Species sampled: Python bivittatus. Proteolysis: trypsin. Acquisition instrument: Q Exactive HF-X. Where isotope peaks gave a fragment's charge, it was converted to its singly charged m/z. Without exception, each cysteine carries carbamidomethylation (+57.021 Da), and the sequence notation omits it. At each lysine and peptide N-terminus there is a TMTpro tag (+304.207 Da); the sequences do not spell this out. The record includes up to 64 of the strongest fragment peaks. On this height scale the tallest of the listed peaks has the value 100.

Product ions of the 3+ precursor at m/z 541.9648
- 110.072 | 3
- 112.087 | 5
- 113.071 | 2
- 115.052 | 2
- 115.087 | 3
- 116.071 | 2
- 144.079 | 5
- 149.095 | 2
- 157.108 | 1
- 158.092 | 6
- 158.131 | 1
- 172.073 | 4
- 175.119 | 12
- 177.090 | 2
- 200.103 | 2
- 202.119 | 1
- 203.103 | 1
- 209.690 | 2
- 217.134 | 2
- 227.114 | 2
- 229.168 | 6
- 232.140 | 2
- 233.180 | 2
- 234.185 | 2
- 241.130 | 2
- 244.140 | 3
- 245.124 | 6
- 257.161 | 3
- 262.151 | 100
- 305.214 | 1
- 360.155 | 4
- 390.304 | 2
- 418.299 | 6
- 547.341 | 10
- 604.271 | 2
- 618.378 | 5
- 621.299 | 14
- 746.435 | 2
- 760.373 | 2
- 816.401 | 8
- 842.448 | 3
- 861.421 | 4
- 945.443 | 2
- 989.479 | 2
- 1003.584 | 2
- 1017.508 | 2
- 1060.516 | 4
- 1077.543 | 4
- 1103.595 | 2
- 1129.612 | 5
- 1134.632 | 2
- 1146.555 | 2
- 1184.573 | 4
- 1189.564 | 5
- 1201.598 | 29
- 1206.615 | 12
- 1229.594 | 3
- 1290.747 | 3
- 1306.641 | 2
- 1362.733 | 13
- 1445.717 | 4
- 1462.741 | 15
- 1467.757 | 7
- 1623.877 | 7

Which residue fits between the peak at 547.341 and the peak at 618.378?
The gap equals 71.037 and corresponds to alanine (A), which has a residue mass of 71.037.

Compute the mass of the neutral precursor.
Mass (neutral) 1622.873 Da, computed as (m/z − 1.00728) × 3.

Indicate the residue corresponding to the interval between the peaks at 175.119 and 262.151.
They sit 87.032 apart, and that matches serine (S) (residue mass 87.032).

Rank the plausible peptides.
LEAQTRPFDSR
Est. probability: 99%
Close rivals: -

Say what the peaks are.
112.087 immonium R-NH3; 157.108 y1-H2O+; 158.092 y1-NH3+; 175.119 y1+; 200.103 AQ internal; 244.140 y2-H2O+; 245.124 y2-NH3+; 262.151 y2+; 305.214 whole tag; 360.155 y3-NH3+; 390.304 a1+; 418.299 b1+; 547.341 b2+; 604.271 y5-NH3+; 618.378 b3+; 621.299 y5+; 746.435 b4+; 760.373 y6-NH3+; 861.421 y7-NH3+; 989.479 y8-NH3+; 1003.584 b6+; 1060.516 y9-NH3+; 1077.543 y9+; 1189.564 y10-NH3+; 1362.733 b9+; 1623.877 precursor+

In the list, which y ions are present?
y1, y2, y5 and y9.